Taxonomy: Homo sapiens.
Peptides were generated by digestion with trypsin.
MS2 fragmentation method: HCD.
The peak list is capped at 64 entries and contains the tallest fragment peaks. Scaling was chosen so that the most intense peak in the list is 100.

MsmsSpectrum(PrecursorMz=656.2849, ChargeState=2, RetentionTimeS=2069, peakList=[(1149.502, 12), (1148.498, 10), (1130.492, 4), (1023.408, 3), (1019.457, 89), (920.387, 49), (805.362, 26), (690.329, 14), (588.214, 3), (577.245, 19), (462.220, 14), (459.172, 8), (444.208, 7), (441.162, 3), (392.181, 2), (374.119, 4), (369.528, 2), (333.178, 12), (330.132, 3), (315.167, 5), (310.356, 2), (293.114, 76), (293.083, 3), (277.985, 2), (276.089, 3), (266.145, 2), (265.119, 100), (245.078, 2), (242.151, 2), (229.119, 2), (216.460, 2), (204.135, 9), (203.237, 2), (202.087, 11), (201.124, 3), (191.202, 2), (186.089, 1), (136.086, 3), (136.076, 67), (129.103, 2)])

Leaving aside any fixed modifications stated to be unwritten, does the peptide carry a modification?
Negative.

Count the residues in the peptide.
Number of residues: 11.

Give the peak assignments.
y2 +GK 204.135
y3 +E 333.178
y4 +E 462.220
y5 +D 577.245
y6 +I 690.329
y7 +D 805.362
y8 +D 920.387
y9 +V 1019.457
y10 +E 1148.498
b2 +YE 293.114
b3 +V 392.181
y1-H2O 129.103
y3-H2O 315.167
y4-H2O 444.208
y10-H2O 1130.492
a2 265.119
int(EV-CO) 201.124
int(EV) 229.119
int(DE) 245.078
int(VDD) 330.132
int(DEE) 374.119
int(EVDD) 459.172
immonium Y 136.076
y10 13C 1149.502

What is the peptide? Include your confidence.
- YEVDDIDEEGK (firm)